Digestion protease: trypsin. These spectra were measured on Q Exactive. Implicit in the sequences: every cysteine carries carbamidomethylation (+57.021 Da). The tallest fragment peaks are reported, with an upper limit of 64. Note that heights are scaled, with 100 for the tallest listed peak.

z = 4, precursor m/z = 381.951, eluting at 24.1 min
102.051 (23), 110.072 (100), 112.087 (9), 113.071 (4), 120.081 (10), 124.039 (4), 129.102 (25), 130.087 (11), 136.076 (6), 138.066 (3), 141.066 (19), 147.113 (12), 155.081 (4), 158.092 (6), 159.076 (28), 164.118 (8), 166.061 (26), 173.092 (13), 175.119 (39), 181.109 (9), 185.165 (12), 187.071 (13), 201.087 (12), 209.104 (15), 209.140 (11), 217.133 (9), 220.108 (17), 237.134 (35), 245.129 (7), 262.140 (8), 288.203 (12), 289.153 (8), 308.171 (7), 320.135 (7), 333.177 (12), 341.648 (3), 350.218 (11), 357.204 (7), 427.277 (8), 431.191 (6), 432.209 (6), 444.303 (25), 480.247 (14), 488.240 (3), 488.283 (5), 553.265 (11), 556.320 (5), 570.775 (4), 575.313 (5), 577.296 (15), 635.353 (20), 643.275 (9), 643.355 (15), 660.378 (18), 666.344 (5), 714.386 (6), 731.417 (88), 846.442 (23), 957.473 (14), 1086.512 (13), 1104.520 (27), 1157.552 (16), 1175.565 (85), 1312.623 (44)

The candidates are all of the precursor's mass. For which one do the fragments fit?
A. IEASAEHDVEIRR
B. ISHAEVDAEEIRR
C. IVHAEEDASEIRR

Candidate C. b and y ions matched: 2 for A, 2 for B and 9 for C.

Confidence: very strong, 99%
Assigned peaks: 110.072 [imm(H)], 112.087 [imm(R-NH3)], 141.066 [internal-AS-H2O], 158.092 [y1-NH3], 159.076 [internal-AS], 173.092 [internal-AE-CO], 175.119 [y1], 181.109 [internal-HA-CO], 185.165 [a2], 201.087 [internal-AE], 209.104 [internal-HA], 209.140 [internal-VH-CO], 237.134 [internal-VH], 308.171 [internal-VHA], 350.218 [b3], 357.204 [y6-H2O 2+], 427.277 [y3-NH3], 444.303 [y3], 556.320 [y4-NH3], 643.355 [y5-NH3], 660.378 [y5], 714.386 [y6-NH3], 731.417 [y6], 846.442 [y7], 957.473 [y8-H2O], 1086.512 [y9-H2O], 1104.520 [y9], 1157.552 [y10-H2O], 1175.565 [y10], 1312.623 [y11]
Probably mixed in: GEPFADK, 2+, precursor 382.19. Ions: 147.113 [y1], 187.071 [b2], 262.140 [y2], 333.177 [y3], 431.191 [b4], 480.247 [y4], 577.296 [y5]